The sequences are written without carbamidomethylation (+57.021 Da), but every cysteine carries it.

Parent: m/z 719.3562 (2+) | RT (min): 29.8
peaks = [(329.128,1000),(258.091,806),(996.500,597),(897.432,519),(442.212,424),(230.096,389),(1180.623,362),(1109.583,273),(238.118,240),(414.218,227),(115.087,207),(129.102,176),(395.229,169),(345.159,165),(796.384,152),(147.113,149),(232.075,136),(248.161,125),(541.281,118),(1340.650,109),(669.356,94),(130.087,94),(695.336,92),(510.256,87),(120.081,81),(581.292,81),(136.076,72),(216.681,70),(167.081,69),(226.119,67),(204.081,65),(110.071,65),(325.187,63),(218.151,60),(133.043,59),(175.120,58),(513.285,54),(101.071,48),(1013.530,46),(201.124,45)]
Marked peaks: 329.128 is b3; 258.091 is b2; 996.500 is y9; 897.432 is y8; 442.212 is b4; 230.096 is a2; 1180.623 is y11; 1109.583 is y10; 414.218 is a4; 129.102 is y1-H2O; 395.229 is y3; 345.159 is CAI internal; 796.384 is y7; 147.113 is y1; 232.075 is CA internal; 248.161 is y2; 541.281 is b5; 1340.650 is y12; 130.087 is y1-NH3; 695.336 is y6; 510.256 is y4; 120.081 is imm F; 581.292 is y5; 204.081 is CA-CO internal; 133.043 is imm C(cam); 513.285 is a5; 201.124 is VT internal
Putative peptide: PCAIVTTNADFTK
Estimated confidence: 99%
Alternatives: none
Formula: C62H100N16O21S
Calculated monoisotopic mass: 1436.6970 Da
Share of listed intensity explained: 85%
Stretches of unproven order: none

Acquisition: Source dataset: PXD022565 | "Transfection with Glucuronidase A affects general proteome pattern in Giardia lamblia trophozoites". The biological source of the sample is Giardia duodenalis assemblage B. The sample: strain: WBC6; material: trophozoites; genotype: wild type (untransfected); medium: modified TYI-S-33. Proteins were cut into peptides with trypsin. Acquisition details: instrument Q Exactive HF, fragmentation HCD.